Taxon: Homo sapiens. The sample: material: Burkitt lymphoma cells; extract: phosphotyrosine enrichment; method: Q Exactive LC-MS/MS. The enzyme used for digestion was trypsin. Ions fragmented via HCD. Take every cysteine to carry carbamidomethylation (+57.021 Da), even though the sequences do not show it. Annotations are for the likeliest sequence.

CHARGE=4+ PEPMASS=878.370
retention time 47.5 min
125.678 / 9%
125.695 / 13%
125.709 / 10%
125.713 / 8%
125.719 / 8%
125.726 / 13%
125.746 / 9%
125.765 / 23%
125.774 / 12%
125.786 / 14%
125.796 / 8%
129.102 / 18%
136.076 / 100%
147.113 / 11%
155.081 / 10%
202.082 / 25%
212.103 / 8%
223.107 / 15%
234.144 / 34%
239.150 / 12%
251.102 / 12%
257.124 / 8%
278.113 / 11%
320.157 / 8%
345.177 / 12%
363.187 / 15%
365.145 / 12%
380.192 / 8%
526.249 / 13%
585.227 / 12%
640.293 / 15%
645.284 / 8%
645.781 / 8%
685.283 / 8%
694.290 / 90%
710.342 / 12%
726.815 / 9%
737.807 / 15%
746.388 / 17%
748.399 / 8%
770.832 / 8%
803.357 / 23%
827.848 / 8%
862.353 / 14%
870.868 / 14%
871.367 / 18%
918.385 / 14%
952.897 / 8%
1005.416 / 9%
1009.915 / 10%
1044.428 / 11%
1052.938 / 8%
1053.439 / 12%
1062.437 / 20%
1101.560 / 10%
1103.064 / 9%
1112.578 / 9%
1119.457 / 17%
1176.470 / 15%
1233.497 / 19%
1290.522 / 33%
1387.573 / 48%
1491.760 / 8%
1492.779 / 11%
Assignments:
147.11 → y1
234.14 → y2
363.19 → y3
526.25 → y4
640.29 → y5
803.36 → y6
918.39 → y7
1005.42 → y8
1062.44 → y9
1119.46 → y10
1176.47 → y11
1233.50 → y12
1290.52 → y13
1387.57 → y14
694.29 → y14++
737.81 → y15++
129.10 → y1-H2O
345.18 → y3-H2O
1044.43 → y9-H2O
685.28 → y14-H2O++
239.15 → b2-H2O
710.34 → b6-H2O
645.28 → b12-H2O++
645.78 → b12-NH3++
726.82 → b13-H2O++
770.83 → b14-NH3++
827.85 → b15-NH3++
870.87 → b16-H2O++
871.37 → b16-NH3++
952.90 → b17-NH3++
1009.92 → b18-NH3++
1052.94 → b19-H2O++
1053.44 → b19-NH3++
155.08 → int PG
202.08 → int SN
212.10 → int PGG
223.11 → int SY-CO
251.10 → int SY
278.11 → int YN
365.15 → int YSN
136.08 → imm(Y)
What it could be:
- QKGYNHGQGSYSYSNSYNSPGGGGGSDYNYESK with an M+1 precursor (prob. 90%)
Modifications: none; Molecular formula: C149H205N43O57; Calculated mass: 3508.4464 Da; Intensity explained: 76%; Backbone bonds with an ion: 15 of 32; Taxon: Homo sapiens; Precursor neutral mass: 3509.451 Da (M+1 peak); Order not fixed by the main ion series: Q1-N18